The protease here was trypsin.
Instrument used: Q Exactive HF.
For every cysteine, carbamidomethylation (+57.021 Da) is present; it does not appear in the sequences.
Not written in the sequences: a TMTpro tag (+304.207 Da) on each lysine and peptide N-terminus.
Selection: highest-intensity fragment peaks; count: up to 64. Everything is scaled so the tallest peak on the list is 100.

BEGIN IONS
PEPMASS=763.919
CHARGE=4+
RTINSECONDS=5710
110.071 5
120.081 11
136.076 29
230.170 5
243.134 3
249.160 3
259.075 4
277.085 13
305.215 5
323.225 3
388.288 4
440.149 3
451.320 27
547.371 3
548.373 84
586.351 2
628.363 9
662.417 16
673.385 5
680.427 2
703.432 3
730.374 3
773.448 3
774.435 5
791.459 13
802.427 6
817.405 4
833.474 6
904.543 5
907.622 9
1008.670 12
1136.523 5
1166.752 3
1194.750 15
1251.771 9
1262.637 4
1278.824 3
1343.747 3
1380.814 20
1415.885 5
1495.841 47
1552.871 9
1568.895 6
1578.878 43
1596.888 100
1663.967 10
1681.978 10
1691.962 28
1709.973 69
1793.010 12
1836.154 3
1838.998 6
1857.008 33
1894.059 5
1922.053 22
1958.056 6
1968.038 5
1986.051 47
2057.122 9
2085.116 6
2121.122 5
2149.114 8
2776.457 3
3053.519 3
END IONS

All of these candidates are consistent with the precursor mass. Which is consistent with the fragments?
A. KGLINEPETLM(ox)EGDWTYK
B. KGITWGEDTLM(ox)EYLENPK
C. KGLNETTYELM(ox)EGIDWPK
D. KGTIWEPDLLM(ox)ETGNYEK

B, namely KGITWGEDTLM(ox)EYLENPK.

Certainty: 0.99
Fragment matches: 1596.888 b9, 548.373 y2, 1709.973 b10, 1986.051 b12, 1495.841 b8, 1578.878 b9-H2O, 1857.008 b11, 136.076 Imm-Y, 1691.962 b10-H2O, 451.320 y1, 1922.053 b12-CH4SO, 1380.814 b7, 662.417 y3, 1194.750 b5, 791.459 y4, 277.085 M(ox)E internal, 1793.010 b11-CH4SO, 1008.670 b4, 1681.978 a10, 1251.771 b6, 907.622 b3, 2149.114 b13, 1568.895 a9, 1958.056 a12, 2085.116 b13-CH4SO, 1838.998 b11-H2O, 904.543 y5, 305.215 intact tag, 2121.122 a13, 1968.038 b12-H2O, 774.435 y4-NH3, 259.075 M(ox)E-H2O internal, 773.448 y4-H2O, 243.134 LE internal, 440.149 M(ox)EY internal, 1166.752 a5